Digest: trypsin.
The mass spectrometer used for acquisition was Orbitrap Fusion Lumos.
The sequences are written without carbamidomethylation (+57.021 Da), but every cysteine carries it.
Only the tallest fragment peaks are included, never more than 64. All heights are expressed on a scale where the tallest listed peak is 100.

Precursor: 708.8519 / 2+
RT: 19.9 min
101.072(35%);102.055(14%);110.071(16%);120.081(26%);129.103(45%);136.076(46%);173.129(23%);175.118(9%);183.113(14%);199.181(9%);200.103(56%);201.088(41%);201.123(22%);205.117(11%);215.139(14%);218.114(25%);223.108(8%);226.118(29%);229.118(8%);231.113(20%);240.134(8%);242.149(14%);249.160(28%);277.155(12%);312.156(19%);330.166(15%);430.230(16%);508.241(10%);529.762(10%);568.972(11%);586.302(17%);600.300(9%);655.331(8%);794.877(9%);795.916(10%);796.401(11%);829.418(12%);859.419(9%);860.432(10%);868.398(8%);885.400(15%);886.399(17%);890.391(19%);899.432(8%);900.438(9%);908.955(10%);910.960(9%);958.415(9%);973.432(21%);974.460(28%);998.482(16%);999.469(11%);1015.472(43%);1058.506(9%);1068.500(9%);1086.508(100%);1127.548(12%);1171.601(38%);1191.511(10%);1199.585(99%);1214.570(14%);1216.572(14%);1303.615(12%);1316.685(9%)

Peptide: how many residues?
13 residues long.

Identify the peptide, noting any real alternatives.
LSELDDRADALQA
ID confidence: 0.99

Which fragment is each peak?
[(101.072, "Q immonium"), (102.055, "E immonium"), (173.129, "a2"), (183.113, "b2-H2O"), (200.103, "y2-H2O"), (201.088, "y2-NH3"), (201.123, "b2"), (218.114, "y2"), (229.118, "internal LD"), (242.149, "internal LQ"), (312.156, "b3-H2O"), (330.166, "b3"), (508.241, "b9++"), (600.300, "b11++"), (655.331, "b12-H2O++"), (829.418, "b7"), (859.419, "y8"), (900.438, "b8"), (974.460, "y9"), (1015.472, "b9"), (1058.506, "a10"), (1068.500, "b10-H2O"), (1086.508, "b10"), (1171.601, "a11"), (1199.585, "b11"), (1216.572, "y11"), (1303.615, "y12")]

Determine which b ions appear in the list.
b2, b3, b7, b8, b9, b10 and b11.

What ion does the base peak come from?
That peak, m/z 1086.508, is b10: the first 10 residues (LSELDDRADA), charge 1+.

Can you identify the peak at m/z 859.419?
The peak at m/z 859.419 is y8: the last 8 residues (DRADALQA), charge 1+.

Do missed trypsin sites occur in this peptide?
The count is 1, after R7.